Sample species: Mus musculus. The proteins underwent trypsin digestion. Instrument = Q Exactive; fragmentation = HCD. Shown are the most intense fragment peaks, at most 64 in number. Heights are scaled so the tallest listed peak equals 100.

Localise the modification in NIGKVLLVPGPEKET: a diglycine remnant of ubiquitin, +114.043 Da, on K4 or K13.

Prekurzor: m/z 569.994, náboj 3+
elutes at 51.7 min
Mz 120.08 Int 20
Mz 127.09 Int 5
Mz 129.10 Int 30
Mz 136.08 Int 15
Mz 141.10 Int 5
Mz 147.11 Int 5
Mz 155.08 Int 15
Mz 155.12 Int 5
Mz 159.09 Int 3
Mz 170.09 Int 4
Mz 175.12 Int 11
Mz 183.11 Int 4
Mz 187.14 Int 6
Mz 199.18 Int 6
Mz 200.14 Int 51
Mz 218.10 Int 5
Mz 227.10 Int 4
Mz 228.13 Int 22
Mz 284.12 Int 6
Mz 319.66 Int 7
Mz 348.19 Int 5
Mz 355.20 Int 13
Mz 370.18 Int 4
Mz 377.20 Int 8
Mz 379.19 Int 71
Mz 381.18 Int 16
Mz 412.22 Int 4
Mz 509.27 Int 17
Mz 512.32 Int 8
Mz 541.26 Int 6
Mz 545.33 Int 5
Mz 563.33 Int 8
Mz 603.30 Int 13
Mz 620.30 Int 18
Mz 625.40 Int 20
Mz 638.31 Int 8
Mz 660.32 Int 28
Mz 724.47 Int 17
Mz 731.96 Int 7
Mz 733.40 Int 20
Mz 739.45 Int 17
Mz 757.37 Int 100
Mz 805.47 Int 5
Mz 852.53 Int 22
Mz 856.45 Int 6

Putting the modification on K4 matches y(7)²⁺ at 379.19, y(6) at 660.32 and y(7) at 757.37; putting it on K13 does not. Site = K4; peptide = NIGK(gg)VLLVPGPEKET.

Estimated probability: 0.99
Fragment ions: 127.09 = PG-CO internal | 155.08 = PG internal | 200.14 = a(2) | 227.10 = PE internal | 228.13 = b(2) | 284.12 = GPE internal | 355.20 = PEK internal | 370.18 = y(7)-H2O²⁺ | 377.20 = y(3) | 379.19 = y(7)²⁺ | 381.18 = PGPE internal | 412.22 = GPEK internal | 509.27 = PGPEK internal | 512.32 = IGK(gg)V internal | 603.30 = y(5) | 638.31 = PGPEKE internal | 660.32 = y(6) | 739.45 = b(6) | 757.37 = y(7) | 852.53 = b(7) | 856.45 = y(8)